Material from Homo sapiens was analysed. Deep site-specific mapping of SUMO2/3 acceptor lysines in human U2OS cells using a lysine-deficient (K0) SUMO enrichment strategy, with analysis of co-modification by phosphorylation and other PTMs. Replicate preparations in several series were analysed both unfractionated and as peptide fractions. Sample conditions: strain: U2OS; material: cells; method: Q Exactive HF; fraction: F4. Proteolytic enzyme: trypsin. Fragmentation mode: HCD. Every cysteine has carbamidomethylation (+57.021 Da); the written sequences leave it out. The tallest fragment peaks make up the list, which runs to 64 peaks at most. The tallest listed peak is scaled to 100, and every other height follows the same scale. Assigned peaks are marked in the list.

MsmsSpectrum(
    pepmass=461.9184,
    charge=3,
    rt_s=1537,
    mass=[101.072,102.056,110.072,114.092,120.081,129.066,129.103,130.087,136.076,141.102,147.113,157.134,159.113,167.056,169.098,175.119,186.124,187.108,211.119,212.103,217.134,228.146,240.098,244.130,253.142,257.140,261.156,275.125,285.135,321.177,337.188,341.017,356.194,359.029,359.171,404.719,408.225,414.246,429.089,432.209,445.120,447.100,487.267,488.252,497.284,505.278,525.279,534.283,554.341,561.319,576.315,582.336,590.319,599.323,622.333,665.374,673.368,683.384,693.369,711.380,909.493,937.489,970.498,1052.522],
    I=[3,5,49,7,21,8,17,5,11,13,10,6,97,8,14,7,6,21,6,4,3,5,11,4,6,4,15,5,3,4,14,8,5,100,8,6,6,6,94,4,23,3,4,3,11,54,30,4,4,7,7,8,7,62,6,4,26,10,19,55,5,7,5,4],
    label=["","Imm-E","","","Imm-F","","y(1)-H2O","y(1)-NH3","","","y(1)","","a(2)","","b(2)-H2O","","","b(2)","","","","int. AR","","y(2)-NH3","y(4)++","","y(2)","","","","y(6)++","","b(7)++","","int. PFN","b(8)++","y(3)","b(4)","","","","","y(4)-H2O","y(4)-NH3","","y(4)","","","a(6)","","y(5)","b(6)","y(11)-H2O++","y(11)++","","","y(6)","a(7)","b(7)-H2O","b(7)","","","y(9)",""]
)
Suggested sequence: SVARPAEPAPFNK
Conf.: 99%
Mods: none | Formula: C62H98N18O18 | Calculated mass: 1382.7306 Da | Precursor error: +2.0 ppm | Backbone bonds with an ion: 9 of 12 | Protein match: Apical junction component 1 homolog (AJM1, C9J069) | Taxon: Homo sapiens | Observed mass: 1382.733 Da | Order not fixed by the main ion series: S1-V2, A3-R4, P5-A6